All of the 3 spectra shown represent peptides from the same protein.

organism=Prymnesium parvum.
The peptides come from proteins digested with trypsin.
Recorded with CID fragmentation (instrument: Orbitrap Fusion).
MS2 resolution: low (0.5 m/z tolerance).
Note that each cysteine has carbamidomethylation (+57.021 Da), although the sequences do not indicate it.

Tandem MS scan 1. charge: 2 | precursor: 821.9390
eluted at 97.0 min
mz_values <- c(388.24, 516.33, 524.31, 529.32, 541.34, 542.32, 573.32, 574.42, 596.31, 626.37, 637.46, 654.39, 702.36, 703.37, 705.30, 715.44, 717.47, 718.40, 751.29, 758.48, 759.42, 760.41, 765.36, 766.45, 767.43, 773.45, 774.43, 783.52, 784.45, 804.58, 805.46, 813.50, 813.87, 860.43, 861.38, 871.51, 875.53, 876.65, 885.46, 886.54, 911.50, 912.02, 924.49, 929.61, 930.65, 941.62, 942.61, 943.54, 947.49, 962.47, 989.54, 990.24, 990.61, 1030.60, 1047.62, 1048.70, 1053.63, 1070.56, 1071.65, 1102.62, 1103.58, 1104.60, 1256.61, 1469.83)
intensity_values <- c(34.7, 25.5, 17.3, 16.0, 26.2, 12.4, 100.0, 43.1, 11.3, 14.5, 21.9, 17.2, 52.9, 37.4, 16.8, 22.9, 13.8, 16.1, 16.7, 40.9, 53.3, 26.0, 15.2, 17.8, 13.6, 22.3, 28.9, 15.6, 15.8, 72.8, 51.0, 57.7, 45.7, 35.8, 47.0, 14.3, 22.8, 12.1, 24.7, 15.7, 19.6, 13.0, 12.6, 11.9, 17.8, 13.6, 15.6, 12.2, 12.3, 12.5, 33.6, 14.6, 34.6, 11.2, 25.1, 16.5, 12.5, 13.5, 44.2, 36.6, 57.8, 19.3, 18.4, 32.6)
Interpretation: TLINVLESAEGQNVR
Chance of being right: 0.99
Peaks accounted for: {"573.32": "y5", "702.36": "y6", "574.42": "y5 M+1", "1102.62": "y10", "860.43": "y8", "388.24": "y3", "989.54": "y9", "541.34": "b5", "516.33": "y4", "773.45": "y7", "637.46": "b6-17", "766.45": "b7-17", "524.31": "b5-17", "654.39": "b6", "783.52": "b7", "626.37": "a6", "941.62": "b9", "1070.56": "b10", "924.49": "b9-17", "1053.63": "b10-17", "542.32": "b5 M+1"}

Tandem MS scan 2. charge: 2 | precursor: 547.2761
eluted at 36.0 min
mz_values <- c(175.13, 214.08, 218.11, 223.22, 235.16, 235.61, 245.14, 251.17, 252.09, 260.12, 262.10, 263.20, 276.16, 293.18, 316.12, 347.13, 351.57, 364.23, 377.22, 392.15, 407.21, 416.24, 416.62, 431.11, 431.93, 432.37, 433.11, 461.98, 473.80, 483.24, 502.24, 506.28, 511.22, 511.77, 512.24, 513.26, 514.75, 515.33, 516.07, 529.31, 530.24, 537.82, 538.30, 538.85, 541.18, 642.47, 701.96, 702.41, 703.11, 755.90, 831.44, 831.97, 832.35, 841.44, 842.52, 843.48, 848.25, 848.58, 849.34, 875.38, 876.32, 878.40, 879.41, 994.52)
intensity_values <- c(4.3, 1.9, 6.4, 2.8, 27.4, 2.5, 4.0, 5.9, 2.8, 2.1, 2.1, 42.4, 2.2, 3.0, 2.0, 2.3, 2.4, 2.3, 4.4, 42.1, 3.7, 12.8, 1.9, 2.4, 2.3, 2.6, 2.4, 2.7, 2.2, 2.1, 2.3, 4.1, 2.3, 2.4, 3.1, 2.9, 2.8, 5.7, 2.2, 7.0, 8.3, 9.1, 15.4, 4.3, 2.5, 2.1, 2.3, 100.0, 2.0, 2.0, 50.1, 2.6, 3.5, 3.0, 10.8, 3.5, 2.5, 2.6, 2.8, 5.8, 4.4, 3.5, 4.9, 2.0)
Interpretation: VYEPVETTR
Chance of being right: 0.99
Peaks accounted for: {"702.41": "y6", "831.44": "y7", "263.20": "b2", "392.15": "b3", "235.16": "a2", "538.30": "precursor-18^2", "416.24": "y7^2", "377.22": "y3", "175.13": "y1", "506.28": "y4", "245.14": "b2-18", "364.23": "a3", "276.16": "y2", "994.52": "y8"}

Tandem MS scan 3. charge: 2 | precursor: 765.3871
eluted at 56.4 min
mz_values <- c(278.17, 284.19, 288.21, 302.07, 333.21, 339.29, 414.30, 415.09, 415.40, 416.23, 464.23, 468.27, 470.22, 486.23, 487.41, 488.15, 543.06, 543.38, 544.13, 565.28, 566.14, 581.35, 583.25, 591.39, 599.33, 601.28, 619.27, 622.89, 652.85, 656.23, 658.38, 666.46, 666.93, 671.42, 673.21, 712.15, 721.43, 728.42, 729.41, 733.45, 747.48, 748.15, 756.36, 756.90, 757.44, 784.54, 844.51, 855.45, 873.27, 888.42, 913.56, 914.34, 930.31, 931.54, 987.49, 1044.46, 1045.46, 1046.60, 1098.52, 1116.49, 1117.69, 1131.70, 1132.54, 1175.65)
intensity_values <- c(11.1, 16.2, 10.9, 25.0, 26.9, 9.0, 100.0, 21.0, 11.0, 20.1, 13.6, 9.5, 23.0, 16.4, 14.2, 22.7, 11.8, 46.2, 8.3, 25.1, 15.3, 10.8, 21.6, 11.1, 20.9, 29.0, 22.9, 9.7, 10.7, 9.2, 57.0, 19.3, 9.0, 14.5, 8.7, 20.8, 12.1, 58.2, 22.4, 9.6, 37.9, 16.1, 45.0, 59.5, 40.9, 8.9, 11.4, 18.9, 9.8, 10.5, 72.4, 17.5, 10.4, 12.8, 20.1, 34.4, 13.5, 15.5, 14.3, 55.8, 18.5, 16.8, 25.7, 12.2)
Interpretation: VVSISMGQGQEPAAR
Chance of being right: 0.99
Peaks accounted for: {"414.30": "y4", "913.56": "y9", "728.42": "y7", "1116.49": "b11", "543.38": "y5", "756.36": "precursor-18^2", "1044.46": "y10", "729.41": "y7 M+1", "599.33": "b6-18", "987.49": "b10", "666.46": "y13^2", "1117.69": "b11 M+1", "1131.70": "y11", "486.23": "b5", "671.42": "y6", "1098.52": "b11-18", "1045.46": "y10 M+1", "622.89": "y12^2", "468.27": "b5-18", "784.54": "b8-18"}

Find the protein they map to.
AAA+ ATPase domain-containing protein (AB1Y20_001654, A0AB34KE80).